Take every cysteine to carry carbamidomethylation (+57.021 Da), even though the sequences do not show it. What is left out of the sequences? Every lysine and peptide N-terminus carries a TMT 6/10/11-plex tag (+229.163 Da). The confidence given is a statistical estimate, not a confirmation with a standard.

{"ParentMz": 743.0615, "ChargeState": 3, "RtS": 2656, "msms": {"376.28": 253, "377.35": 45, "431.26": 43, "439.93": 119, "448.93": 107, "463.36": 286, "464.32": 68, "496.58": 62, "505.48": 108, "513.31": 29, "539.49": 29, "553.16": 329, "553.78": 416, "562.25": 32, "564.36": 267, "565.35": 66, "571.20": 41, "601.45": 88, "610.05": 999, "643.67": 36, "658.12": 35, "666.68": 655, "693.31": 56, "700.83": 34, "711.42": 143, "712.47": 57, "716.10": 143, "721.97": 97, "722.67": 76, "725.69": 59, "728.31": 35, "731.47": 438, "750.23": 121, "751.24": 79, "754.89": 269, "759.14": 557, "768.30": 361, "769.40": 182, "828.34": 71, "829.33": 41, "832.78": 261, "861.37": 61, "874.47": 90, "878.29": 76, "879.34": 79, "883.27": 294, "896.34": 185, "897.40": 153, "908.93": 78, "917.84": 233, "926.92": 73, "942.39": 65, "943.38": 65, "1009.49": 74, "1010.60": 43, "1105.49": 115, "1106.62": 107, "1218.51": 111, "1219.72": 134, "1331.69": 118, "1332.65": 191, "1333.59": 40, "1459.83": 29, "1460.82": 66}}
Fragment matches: 376.28 [y1], 377.35 [y1 isotope], 448.93 [y6++], 463.36 [y2], 464.32 [y2 isotope], 505.48 [y7++], 553.16 [b8++], 564.36 [y3], 565.35 [y3 isotope], 571.20 [b3], 610.05 [b9++], 666.68 [b10++], 693.31 [y4-H2O], 700.83 [y10++], 711.42 [y4], 712.47 [y4 isotope], 750.23 [y11++ or b12-H2O++], 759.14 [b12++], 768.30 [y5], 769.40 [y5 isotope], 828.34 [b6], 829.33 [b6 isotope], 832.78 [b13++], 883.27 [b14++], 896.34 [y6], 942.39 [b7], 1009.49 [y7], 1010.60 [y7 isotope], 1105.49 [b8], 1218.51 [b9], 1331.69 [b10], 1459.83 [b11]
Candidate sequences:
* DPETGVNYLIQGM[Oxidation]TSK: 99%
Theoretical neutral mass: 2226.1608 Da
Cleavages seen: 11 of 15
Protein's organism: Mus musculus
Observed mass: 2226.163 Da

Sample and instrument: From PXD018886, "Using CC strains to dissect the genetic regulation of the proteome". Species of origin: Mus musculus. Liver proteomes from male and female mice of 58 Collaborative Cross inbred strains were profiled to study genetic and sex regulation of protein abundance and map protein QTLs. Samples were multiplexed in twelve TMT11plex sets with a pooled reference channel, each fractionated before LC-MS/MS. Sample conditions: material: liver; strain: Collaborative Cross inbred strains (mixed); mixed: 10 Collaborative Cross mice of both sexes plus pooled reference channel. Protease: trypsin. Tandem mass spectra were obtained on Orbitrap Fusion Lumos by means of CID fragmentation. Fragment m/z values are accurate only to about 0.5.